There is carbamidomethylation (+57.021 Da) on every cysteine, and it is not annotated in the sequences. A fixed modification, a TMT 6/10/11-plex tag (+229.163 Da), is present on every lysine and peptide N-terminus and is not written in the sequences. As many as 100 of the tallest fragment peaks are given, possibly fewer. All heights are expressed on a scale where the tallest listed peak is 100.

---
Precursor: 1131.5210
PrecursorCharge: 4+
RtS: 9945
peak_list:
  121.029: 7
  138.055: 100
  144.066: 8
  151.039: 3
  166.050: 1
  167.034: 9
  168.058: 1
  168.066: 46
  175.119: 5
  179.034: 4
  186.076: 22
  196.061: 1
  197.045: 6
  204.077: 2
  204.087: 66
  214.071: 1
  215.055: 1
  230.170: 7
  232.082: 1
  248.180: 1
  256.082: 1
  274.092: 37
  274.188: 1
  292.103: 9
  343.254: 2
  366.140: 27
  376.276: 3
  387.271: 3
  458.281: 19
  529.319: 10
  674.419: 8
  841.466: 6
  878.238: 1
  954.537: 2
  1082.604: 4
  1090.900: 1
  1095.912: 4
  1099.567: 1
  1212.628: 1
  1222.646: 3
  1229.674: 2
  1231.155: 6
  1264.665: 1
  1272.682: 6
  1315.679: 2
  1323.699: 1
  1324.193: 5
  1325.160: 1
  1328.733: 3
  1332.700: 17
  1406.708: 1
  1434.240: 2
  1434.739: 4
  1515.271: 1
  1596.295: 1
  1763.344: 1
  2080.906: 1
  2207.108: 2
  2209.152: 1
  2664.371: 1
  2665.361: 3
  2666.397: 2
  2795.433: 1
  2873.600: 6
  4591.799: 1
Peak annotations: 175.119 -> y(1) +R, 274.188 -> y(2) +V, 387.271 -> y(3) +L, 674.419 -> y(6) +STV, 343.254 -> b(1) +L, 458.281 -> b(2) +D, 529.319 -> b(3) +A, 841.466 -> b(6) +PTN, 954.537 -> b(7) +L, 1082.604 -> b(8) +Q, 1229.674 -> b(9) +F, 1328.733 -> b(10) +V, 138.055 -> HexNAc fragment oxonium, 144.066 -> HexNAc fragment oxonium, 168.066 -> HexNAc-2H2O oxonium, 186.076 -> HexNAc-H2O oxonium, 204.087 -> HexNAc oxonium, 366.140 -> HexHexNAc oxonium, 1231.155 -> Y0++, 1332.700 -> Y1++, 1434.240 -> Y2++, 1515.271 -> Y3++, 1596.295 -> Y4++, 2664.371 -> Y1, 230.170 -> tag ion, 1434.739 -> Y2++ iso1, 2665.361 -> Y1 iso1
Rank 1: LDAPTNLQFVNETDSTVLVR plus an N-glycan near 2061 Da; its composition is open, taking the precursor as the M+1 isotope peak - good

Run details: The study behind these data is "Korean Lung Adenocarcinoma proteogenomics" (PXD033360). Taxon: Homo sapiens. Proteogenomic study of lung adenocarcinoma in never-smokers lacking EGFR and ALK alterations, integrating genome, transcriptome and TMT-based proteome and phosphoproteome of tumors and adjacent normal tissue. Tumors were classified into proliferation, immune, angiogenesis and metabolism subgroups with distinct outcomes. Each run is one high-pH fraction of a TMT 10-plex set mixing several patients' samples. Experimental condition: material: lung tissue; clinical group: never-smoker lung adenocarcinoma without EGFR or ALK alteration; extract: tryptic peptides, high-pH reversed-phase fraction, global proteome; fraction: 7. The digestion used trypsin. Mass spectrometer Q Exactive, fragmentation HCD.